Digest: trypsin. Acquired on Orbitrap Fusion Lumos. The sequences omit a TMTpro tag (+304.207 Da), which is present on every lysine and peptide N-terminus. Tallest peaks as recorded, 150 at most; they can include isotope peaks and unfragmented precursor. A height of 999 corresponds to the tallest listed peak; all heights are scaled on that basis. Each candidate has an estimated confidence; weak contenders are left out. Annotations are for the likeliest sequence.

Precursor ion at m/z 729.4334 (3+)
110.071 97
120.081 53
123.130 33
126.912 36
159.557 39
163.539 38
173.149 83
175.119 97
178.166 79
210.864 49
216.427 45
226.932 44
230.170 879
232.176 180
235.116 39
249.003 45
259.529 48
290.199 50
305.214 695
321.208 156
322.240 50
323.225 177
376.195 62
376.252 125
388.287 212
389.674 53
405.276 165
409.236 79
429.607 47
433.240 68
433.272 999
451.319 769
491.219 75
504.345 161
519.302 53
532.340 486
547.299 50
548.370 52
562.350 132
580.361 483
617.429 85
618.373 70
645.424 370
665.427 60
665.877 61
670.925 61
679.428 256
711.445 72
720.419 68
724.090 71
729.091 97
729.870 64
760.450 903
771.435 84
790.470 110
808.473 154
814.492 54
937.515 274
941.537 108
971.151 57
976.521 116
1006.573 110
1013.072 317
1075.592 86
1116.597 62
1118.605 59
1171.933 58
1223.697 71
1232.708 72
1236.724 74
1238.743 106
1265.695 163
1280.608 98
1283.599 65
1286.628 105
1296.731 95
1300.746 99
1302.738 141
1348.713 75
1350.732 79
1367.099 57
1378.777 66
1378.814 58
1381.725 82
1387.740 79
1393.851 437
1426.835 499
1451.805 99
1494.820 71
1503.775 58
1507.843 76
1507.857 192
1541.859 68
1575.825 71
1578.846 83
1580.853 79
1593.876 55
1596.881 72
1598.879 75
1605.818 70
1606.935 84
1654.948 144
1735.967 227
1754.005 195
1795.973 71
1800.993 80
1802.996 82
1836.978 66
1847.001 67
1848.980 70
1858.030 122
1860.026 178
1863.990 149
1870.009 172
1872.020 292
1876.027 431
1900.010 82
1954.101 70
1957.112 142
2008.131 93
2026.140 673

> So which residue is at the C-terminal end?
Residue: lysine (K).

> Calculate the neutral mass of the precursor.
Neutral mass: 2185.278 Da; formula: (m/z − 1.00728) × 3.

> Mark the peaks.
451.32 is y(1) +K; 580.36 is y(2) +E; 679.43 is y(3) +V; 808.47 is y(4) +E; 937.52 is y(5) +E; 1426.84 is y(7) +GK; 1541.86 is y(8) +D; 771.44 is y(8)^2; 1654.95 is y(9) +L; 1754.01 is y(10) +V; 433.27 is b(1) +Q; 532.34 is b(2) +V; 645.42 is b(3) +L; 760.45 is b(4) +D; 1378.81 is b(7) +GKE; 1507.86 is b(8) +E; 1606.94 is b(9) +V; 1735.97 is b(10) +E; 562.35 is y(2)-H2O; 405.28 is a(1); 504.35 is a(2); 617.43 is a(3); 305.21 is whole tag

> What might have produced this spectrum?
QVLDGKEEVEK (confidence 0.99)

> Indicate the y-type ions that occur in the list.
y1, y2, y3, y4, y5, y7, y8, y9 and y10.

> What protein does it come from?
TATA element modulatory factor (Tmf1, B9EKI3), residues 607 to 617.

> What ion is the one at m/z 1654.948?
The annotation at m/z 1654.948 is y(9), which stands for the last 9 residues (LDGKEEVEK), charge 1+.